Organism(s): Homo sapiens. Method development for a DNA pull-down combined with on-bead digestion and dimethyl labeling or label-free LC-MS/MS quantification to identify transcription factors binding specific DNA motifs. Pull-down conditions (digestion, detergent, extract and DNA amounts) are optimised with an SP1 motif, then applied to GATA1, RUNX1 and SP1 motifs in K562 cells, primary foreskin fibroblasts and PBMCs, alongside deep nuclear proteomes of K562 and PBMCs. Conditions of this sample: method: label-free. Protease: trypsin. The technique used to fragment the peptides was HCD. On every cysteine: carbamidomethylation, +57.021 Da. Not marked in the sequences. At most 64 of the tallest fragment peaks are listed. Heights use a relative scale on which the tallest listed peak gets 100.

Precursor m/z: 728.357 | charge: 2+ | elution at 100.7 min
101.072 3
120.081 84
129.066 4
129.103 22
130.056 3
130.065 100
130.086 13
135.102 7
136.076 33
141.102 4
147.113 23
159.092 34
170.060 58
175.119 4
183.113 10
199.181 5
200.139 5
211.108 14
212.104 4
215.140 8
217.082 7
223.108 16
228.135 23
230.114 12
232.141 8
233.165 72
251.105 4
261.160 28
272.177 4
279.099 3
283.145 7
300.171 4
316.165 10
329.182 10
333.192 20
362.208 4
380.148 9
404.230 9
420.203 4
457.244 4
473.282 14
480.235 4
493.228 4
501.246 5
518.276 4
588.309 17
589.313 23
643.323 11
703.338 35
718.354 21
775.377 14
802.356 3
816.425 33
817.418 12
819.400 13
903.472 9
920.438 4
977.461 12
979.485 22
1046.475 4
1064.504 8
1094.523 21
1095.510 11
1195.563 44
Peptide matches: {"FLTDYLN(deam)DLQGR": "99%"}
Mods: deamidation on N7 | Calculated monoisotopic mass: 1454.7042 Da | Bond coverage: 9 of 11 | Species: Homo sapiens
Ions assigned:
120.08,imm(F)
233.17,a2
1195.56,y10
703.34,y6
136.08,imm(Y)
816.43,y7
261.16,b2
979.49,y8
1094.52,y9
588.31,y5
473.28,y4
380.15,int(TDY)
215.14,int(LT)
232.14,y2
217.08,int(TD)
362.21,b3
175.12,y1
251.11,int(DY-CO)
493.23,int(LTDY)
279.10,int(DY)
101.07,imm(Q)